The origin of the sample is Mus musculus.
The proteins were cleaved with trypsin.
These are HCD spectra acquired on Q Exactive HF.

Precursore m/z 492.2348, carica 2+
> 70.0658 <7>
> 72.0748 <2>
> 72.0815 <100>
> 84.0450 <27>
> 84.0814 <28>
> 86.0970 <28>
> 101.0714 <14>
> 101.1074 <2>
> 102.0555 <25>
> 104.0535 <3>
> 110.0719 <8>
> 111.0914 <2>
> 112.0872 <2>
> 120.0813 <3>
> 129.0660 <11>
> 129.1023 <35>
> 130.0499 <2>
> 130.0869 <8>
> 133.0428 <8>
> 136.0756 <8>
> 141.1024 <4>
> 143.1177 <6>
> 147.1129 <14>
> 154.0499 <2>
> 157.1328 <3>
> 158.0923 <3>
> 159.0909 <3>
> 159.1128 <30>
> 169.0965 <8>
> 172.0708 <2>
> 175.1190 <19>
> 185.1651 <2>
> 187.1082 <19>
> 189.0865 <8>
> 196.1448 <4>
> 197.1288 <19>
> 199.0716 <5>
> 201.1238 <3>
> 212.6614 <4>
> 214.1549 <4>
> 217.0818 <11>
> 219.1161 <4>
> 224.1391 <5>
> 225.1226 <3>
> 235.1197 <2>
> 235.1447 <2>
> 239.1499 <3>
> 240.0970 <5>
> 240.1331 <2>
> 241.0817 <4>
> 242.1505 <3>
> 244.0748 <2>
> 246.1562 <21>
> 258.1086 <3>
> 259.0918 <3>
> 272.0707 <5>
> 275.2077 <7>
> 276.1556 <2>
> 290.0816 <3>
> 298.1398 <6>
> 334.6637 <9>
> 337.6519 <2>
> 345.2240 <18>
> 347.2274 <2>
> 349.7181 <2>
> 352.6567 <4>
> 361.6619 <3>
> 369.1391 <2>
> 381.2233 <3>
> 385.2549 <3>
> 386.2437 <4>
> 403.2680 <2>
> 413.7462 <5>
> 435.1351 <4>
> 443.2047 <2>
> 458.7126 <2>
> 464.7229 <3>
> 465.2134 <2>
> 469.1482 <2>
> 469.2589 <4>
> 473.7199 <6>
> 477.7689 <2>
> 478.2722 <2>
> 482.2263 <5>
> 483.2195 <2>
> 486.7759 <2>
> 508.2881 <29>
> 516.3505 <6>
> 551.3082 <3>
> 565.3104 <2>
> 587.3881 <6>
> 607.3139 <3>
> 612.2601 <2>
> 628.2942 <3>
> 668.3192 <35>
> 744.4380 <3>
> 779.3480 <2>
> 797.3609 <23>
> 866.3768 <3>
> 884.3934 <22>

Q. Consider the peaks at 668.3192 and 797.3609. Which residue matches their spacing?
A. Gap 129.0417: glutamate (E), residue mass 129.0426.

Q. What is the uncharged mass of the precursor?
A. 982.455 Da, which is the difference m/z − 1.00728 multiplied by 2.

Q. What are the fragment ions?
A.
y1	175.1190
y2	246.1562
y3	345.2240
y4	508.2881
y5	668.3192
y5²⁺	334.6637
y6	797.3609
y7	884.3934
b2	187.1082
y1-NH3	158.0923
y6-H2O	779.3480
y7-H2O	866.3768
b2-H2O	169.0965
b3-H2O	298.1398
a2	159.1128
int. SE-CO	189.0865
int. SE-H2O	199.0716
int. SE	217.0818
int. EC(cam)-H2O	272.0707
int. EC(cam)	290.0816
imm(V)	72.0815
imm(E-H2O)	84.0450
imm(E)	102.0555
imm(R-NH3)	112.0872
imm(C(cam))	133.0428
imm(Y)	136.0756

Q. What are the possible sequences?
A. VSEC(cam)YVAR
Posterior probability: 99%